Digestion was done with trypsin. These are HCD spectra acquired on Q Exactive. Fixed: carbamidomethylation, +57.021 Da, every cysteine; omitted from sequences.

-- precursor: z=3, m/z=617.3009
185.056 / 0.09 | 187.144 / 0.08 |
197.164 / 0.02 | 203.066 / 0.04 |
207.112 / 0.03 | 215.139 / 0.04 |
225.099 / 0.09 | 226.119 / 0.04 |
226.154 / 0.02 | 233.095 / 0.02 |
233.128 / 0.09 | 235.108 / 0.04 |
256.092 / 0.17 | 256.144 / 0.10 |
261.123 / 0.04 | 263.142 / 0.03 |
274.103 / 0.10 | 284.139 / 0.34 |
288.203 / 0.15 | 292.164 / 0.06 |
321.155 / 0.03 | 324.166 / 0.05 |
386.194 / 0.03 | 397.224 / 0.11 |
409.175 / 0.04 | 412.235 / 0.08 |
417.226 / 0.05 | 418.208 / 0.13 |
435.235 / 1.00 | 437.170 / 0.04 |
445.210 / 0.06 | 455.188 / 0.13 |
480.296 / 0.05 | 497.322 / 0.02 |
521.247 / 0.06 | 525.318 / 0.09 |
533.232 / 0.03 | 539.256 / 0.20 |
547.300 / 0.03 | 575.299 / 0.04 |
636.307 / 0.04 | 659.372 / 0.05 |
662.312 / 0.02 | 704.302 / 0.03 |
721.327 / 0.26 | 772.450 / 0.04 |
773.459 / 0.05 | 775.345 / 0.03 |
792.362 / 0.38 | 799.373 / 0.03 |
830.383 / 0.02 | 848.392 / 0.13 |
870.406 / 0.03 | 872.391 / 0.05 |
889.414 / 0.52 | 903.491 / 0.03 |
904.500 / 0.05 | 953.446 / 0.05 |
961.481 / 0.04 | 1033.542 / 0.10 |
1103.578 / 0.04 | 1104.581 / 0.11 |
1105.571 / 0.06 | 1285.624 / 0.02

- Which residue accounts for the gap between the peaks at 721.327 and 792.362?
  The distance between the peaks is 71.035, which fits the residue mass of alanine (A), 71.037.

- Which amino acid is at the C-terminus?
  Arginine, R.

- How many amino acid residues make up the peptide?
  Residue count: 16.

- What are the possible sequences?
  DSAYKPWIPAGNDPYR, very high, 99%

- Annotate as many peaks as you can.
  y_3	435.235
y_6	721.327
y_7	792.362
y_8	889.414
y_8^2	445.210
y_11	1285.624
b_2	203.066
b_3	274.103
b_4	437.170
b_6	662.312
b_7	848.392
b_8	961.481
y_2-NH3	321.155
y_3-H2O	417.226
y_3-NH3	418.208
y_4-NH3	533.232
y_6-NH3	704.302
y_7-NH3	775.345
y_8-NH3	872.391
b_2-H2O	185.056
b_3-H2O	256.092
b_7-H2O	830.383
b_9-NH3^2	521.247
AY-CO internal	207.112
PAG internal	226.119
KP internal	226.154
PY-CO internal	233.128
AY internal	235.108
PW-CO internal	256.144
PY internal	261.123
PW internal	284.139
YK internal	292.164
PWI internal	397.224
KPW internal	412.235
PAGND internal	455.188
KPWI internal	525.318
YKPW internal	575.299

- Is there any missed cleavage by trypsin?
  There are none.